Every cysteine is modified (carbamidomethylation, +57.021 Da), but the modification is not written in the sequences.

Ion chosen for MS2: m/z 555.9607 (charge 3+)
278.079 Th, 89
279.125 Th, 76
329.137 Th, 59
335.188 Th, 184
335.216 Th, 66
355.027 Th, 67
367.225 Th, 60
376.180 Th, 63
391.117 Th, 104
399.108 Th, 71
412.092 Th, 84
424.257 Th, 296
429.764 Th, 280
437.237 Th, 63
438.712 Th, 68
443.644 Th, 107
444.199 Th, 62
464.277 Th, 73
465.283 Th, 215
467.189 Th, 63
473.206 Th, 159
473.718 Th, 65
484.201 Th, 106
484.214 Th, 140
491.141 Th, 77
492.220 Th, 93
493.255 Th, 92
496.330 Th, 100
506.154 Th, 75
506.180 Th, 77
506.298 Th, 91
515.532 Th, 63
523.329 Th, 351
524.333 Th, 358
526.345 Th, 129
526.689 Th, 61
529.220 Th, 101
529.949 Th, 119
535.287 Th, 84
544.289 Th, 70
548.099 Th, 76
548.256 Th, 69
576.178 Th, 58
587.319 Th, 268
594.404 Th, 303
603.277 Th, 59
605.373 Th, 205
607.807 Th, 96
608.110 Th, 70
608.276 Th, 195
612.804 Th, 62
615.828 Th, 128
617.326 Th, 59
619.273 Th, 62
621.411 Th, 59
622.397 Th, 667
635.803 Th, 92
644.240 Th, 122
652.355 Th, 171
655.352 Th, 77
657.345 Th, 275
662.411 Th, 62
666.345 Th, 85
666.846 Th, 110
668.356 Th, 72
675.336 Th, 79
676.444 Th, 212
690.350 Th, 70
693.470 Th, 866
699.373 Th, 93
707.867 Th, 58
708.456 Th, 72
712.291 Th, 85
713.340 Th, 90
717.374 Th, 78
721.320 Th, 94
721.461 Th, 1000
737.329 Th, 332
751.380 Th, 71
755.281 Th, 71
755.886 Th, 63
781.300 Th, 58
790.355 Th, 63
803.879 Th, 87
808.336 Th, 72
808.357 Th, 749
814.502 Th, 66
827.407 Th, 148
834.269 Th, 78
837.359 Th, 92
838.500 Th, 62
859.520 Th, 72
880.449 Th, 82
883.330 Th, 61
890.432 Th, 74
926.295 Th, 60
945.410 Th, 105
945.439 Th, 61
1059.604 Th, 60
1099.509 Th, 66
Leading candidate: RPGLVVVHAEDGTTSK, probability 99%
PTMs: none | Precursor mass error: -14.6 ppm | Matched intensity: 53% | Bonds covered: 10 of 15 | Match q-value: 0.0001 | Precursor neutral mass: 1664.860 Da | Order not shown by the fragments: R1-L4, T14-K16
Labelled peaks:
335.19 → y3
424.26 → b4
429.76 → b8^2
465.28 → b9^2
473.21 → y9^2
493.26 → y5
506.30 → b5-NH3
523.33 → b5
587.32 → b11^2
594.40 → a6
605.37 → b6-NH3
608.28 → y6
612.80 → y12-H2O^2
615.83 → b12^2
622.40 → b6
657.35 → b13-H2O^2
666.35 → b13^2
666.85 → b13^2 isotope
693.47 → a7
707.87 → b14-H2O^2
721.46 → b7
737.33 → y7
751.38 → b15-H2O^2
790.36 → y8-H2O
808.36 → y8
945.41 → y9

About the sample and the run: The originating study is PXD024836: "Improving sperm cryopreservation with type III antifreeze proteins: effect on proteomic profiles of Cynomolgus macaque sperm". The sample: organism: Macaca fascicularis; material: sperm. Proteins were cut into peptides with trypsin. The data come from timsTOF Pro.